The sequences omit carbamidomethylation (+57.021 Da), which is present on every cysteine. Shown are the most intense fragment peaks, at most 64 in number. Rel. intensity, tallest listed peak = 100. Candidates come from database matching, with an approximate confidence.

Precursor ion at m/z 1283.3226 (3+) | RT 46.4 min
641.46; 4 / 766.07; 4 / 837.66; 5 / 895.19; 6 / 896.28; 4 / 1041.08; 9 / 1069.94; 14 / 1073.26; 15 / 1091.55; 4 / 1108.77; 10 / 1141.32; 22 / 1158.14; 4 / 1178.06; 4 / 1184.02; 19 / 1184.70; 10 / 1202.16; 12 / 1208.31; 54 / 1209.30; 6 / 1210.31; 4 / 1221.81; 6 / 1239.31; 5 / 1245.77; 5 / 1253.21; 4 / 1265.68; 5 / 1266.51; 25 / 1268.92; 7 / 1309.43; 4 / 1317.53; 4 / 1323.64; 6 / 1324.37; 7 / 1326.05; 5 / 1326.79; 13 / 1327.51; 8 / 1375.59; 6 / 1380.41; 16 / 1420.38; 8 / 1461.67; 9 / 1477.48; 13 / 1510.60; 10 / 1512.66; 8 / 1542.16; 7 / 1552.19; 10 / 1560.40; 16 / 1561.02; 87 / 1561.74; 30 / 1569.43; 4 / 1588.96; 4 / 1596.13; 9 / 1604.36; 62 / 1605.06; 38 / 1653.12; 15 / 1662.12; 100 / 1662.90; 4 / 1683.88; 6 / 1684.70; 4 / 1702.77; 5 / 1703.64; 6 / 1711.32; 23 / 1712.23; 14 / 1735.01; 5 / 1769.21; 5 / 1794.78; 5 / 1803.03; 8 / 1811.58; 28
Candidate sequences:
1) LIAEVDSPTYLDLSADKETLYAISKTDEGGGITSFK (high)
Mods: none; Molecular formula: C171H271N39O61; Calculated mass: 3846.9303 Da; Explained intensity: 68%; Bond coverage: 15 of 35; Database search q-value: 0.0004; From protein: 6-phosphogluconolactonase (C8U37_105129, A0A2T5IN36); Location: 35-70; Organism: Trichococcus patagoniensis; Measured neutral mass: 3846.946 Da; Order taken from the database: A3-E4, P8-T9, L13-D16, K17-Y21, A22-I23, K25-D27, E28-I32, T33-K36
Annotated peaks: 895.19 is y9+, 896.28 is y9+ M+1, 1041.08 is y29+++ or b29-H2O+++, 1069.94 is y30+++, 1073.26 is y20++, 1141.32 is y32+++, 1208.31 is y34+++, 1239.31 is y12+, 1266.51 is y24++, 1309.43 is y13-NH3+, 1317.53 is b12+, 1323.64 is y25++, 1326.79 is y13+, 1380.41 is y26++, 1461.67 is y27++, 1477.48 is b27++, 1510.60 is y15+, 1552.19 is y29-NH3++ or y29-H2O++, 1561.02 is y29++, 1561.74 is b29-NH3++ or b29-H2O++, 1604.36 is y30++, 1653.12 is y31-NH3++ or y31-H2O++, 1662.12 is y31++, 1683.88 is b32++, 1703.64 is b16+, 1711.32 is y32++, 1811.58 is y34++

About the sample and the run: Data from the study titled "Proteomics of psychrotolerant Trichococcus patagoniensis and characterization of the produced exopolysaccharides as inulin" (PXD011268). The sample was prepared from Trichococcus patagoniensis. The sample: strain: DSM 18806T; material: cells; treatment: growth at 30 °C; extract: French press lysate, in-gel tryptic digest; fraction: gel slice c. Proteins were digested with trypsin. Instrument: LTQ Orbitrap; fragmentation: CID. Low-resolution MS/MS; allow 0.5 m/z on fragment masses.